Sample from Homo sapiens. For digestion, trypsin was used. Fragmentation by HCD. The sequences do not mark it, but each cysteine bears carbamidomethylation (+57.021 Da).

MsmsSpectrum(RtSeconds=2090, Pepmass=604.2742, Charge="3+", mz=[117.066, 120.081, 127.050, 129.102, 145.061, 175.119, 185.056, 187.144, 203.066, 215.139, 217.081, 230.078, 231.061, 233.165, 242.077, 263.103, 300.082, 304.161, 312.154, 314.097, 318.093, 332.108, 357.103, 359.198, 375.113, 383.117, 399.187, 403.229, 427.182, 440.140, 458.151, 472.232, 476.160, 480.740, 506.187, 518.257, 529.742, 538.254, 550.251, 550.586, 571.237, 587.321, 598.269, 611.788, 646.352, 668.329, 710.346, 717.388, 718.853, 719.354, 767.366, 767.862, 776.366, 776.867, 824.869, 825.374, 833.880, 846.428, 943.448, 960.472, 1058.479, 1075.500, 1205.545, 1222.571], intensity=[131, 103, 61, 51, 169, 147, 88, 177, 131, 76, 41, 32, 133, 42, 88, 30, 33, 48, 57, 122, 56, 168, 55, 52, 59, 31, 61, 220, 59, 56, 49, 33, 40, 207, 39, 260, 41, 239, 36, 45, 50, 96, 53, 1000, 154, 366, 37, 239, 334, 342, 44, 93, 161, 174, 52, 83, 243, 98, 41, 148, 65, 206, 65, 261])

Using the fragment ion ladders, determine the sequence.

The precursor has m/z 604.2742 and charge 3+, which gives a neutral mass of 1809.801 Da.

y series, C-terminal end first, starting from the mass of water plus a proton (19.018):
y1 175.119: +156.101 = R
y2 304.161: +129.042 = E
y3 403.229: +99.068 = V
y4 518.257: +115.028 = D
y5 646.352: +128.095 = K
y6 717.388: +71.036 = A
y7 846.428: +129.040 = E
y8 960.472: +114.044 = N
y9 1075.500: +115.028 = D
y10 1222.571: +147.071 = F
What remains between the final y ion and the whole peptide (MH+)? 588.24 = residues left unassigned

b ions in order from the N-terminus, measured from a proton (1.007):
b2 145.061: +144.054 = tentatively G + S, order unknown
b4 375.113: +230.052 = possibly D + D
b5 476.160: +101.047 = T

Given the precursor mass, the b ion at 476.160 and the y ion at 1222.571 break bonds that are 113.08 apart: L/I

These singly charged ions give only part of the sequence: [gap 144.054][gap 230.052]TLFDNEAKDVER. L is written for L/I.

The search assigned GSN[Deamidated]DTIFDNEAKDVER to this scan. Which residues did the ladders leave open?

The gap of 144.054 is GS, calculated 144.053.
The gap of 230.052 is N[Deamidated]D, calculated 230.054.
Whole peptide: calculated 1809.802 Da, measured 1809.801.

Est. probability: 99%
Marked peaks: {"611.788": "y10++", "668.329": "y11++", "719.354": "y12++ isotope", "718.853": "y12++", "1222.571": "y10", "518.257": "y4", "833.880": "y14++", "538.254": "y9++", "717.388": "y6", "403.229": "y3", "480.740": "y8++", "1075.500": "y9", "187.144": "TI-CO internal", "776.867": "y13++ isotope", "145.061": "b2", "332.108": "N[Deamidated]DT internal", "776.366": "y13++", "646.352": "y5", "960.472": "y8", "175.119": "y1", "231.061": "N[Deamidated]D internal", "117.066": "a2", "203.066": "SN[Deamidated] internal", "314.097": "N[Deamidated]DT-H2O internal", "120.081": "imm(F)", "846.428": "y7", "242.077": "b3-H2O", "185.056": "SN[Deamidated]-H2O internal", "825.374": "y14-NH3++", "215.139": "TI internal", "1058.479": "y9-NH3", "1205.545": "y10-NH3", "127.050": "b2-H2O", "375.113": "b4", "318.093": "SN[Deamidated]D internal", "357.103": "b4-H2O", "598.269": "parent-H2O+++", "824.869": "y14-H2O++", "359.198": "y6++", "571.237": "b6-H2O", "458.151": "b5-H2O", "304.161": "y2", "767.366": "y13-H2O++", "943.448": "y8-NH3", "217.081": "DT internal", "529.742": "y9-NH3++", "476.160": "b5", "506.187": "FDNE internal", "710.346": "y12-NH3++", "300.082": "SN[Deamidated]D-H2O internal", "230.078": "DN internal", "263.103": "FD internal"}